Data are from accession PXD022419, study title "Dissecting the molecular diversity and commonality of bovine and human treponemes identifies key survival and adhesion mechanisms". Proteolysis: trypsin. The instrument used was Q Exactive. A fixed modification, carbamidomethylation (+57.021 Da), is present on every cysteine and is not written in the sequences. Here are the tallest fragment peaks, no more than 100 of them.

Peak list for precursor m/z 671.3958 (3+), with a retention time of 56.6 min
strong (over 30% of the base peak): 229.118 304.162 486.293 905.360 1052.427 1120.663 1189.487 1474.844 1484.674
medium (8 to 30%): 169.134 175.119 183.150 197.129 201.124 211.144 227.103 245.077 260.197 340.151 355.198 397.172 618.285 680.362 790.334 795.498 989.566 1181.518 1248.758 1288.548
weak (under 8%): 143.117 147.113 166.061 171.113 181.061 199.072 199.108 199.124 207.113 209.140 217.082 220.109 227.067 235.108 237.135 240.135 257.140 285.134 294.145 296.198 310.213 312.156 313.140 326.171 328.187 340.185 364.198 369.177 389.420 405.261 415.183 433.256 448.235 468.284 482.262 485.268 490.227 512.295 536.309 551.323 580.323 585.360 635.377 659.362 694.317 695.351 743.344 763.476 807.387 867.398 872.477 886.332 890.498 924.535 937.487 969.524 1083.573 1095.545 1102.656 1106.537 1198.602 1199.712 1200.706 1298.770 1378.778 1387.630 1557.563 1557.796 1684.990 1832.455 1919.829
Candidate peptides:
  VEVPLPEKPVEPIVPEIK 99%
Modified residues: none; Formula: C95H158N20O27; Calculated monoisotopic mass: 2011.1605 Da; Precursor error: +2.5 ppm; Share of listed intensity explained: 30%; Bond coverage: 13 of 17; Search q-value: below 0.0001; Source protein: Uncharacterized protein (FUT82_05430, A0A0B7GX56); Location: 182-199; Observed mass: 2011.166 Da
What each peak is: 147.113 -> y1; 260.197 -> y2; 486.293 -> y4; 585.360 -> y5; 795.498 -> y7; 924.535 -> y8; 1120.663 -> y10; 1248.758 -> y11; 1474.844 -> y13; 1684.990 -> y15; 229.118 -> b2; 328.187 -> b3; 635.377 -> b6; 989.566 -> b9; 468.284 -> y4-H2O; 1102.656 -> y10-H2O; 536.309 -> b10-NH3++; 201.124 -> a2; 310.213 -> VPL internal; 326.171 -> EVP internal; 340.185 -> LPE internal; 355.198 -> PEK internal; 551.323 -> PEKPV internal; 680.362 -> PEKPVE internal
Likely co-fragmented peptide: EDLGIPVVHFDGDQADER (3+, m/z 671.32): 175.119 -> y1; 245.077 -> b2; 304.162 -> y2; 415.183 -> b4; 490.227 -> y4; 618.285 -> y5; 790.334 -> y7; 905.360 -> y8; 1052.427 -> y9; 1189.487 -> y10; 1288.548 -> y11; 1387.630 -> y12; 1484.674 -> y13